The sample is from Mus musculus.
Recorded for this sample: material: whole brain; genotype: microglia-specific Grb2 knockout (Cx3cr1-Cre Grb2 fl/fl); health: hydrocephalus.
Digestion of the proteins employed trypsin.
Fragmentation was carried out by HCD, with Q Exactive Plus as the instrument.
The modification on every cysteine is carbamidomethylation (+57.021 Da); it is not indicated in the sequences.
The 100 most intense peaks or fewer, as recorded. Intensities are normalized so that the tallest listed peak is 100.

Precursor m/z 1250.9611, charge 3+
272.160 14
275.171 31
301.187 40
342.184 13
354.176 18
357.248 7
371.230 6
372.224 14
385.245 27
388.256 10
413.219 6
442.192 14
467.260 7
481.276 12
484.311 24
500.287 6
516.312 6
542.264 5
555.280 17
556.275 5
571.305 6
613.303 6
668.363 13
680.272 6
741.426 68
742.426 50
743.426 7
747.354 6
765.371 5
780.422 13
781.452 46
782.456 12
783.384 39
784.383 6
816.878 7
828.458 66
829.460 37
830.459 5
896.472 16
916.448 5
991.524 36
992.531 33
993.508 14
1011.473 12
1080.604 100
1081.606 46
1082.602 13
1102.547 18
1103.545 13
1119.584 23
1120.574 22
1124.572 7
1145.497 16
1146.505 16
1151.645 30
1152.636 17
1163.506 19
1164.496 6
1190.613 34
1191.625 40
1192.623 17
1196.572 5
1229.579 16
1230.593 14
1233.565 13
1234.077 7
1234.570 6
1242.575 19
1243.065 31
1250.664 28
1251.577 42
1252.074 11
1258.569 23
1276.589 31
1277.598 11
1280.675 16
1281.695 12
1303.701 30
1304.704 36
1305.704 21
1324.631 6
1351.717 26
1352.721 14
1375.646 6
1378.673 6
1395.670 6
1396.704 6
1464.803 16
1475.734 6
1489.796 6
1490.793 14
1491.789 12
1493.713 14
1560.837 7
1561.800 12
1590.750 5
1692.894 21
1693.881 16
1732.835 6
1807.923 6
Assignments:
y3 +PGK	301.19
y4 +A	372.22
y5 +Q	500.29
y8 +PLA	781.45
y11 +PTT	1080.60
y12 +A	1151.65
y13 +E	1280.68
y14 +A	1351.72
y15 +L	1464.80
y17 +PM	1692.89
y18 +D	1807.92
y33+++	1119.58
b6	680.27
b11	1163.51
b12 +L	1276.59
b11-H2O	1145.50
b12-H2O	1258.57
int PML	342.18
int QAPG	354.18
int PMLA	413.22
int PDTQ	442.19
int PLAQA	481.28
int PMLAE	542.26
int PDTQL	555.28
int PMLAEA	613.30
int PDTQLL	668.36
y8 13C	782.46
y11 13C	1081.61
y11 13C2	1082.60
b11-H2O 13C	1146.51
b12 13C	1277.60
y14 13C	1352.72
First choice: FCSGDLGPESILPDTQLLDPMLAEAPTTPLAQAPGK (prob. 0.90)
Mods: only the fixed ones | Chemical formula: C165H264N40O55S2 | Mass error: +2.2 ppm | Precursor neutral mass: 3749.861 Da